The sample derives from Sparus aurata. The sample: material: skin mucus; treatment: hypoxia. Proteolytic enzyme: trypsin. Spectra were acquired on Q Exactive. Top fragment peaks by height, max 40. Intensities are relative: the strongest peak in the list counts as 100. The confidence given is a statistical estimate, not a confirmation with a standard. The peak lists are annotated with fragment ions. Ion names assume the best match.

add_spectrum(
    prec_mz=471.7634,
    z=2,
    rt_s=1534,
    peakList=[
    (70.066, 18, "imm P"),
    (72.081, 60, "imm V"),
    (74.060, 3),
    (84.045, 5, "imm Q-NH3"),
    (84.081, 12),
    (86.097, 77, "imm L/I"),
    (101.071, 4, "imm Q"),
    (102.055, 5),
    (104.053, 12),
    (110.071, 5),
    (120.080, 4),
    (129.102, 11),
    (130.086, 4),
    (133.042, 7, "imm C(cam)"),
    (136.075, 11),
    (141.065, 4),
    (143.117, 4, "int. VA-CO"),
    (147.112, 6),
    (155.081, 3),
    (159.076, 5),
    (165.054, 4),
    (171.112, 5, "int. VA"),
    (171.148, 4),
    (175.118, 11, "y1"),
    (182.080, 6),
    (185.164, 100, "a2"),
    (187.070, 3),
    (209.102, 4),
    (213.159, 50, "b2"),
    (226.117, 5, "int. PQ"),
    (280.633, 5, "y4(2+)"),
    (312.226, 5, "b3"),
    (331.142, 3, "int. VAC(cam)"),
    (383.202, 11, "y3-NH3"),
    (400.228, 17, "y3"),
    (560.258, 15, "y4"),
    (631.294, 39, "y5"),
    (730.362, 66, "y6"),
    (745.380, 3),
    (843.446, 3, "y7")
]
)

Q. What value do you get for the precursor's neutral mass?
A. Applying (m/z − 1.00728) × 2 yields 941.512 Da.

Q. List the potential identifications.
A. VIVAC(cam)PQR, 0.99

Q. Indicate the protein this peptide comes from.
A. Acylamino-acid-releasing enzyme (apeh, A0A671UZN5), residues 396 to 403.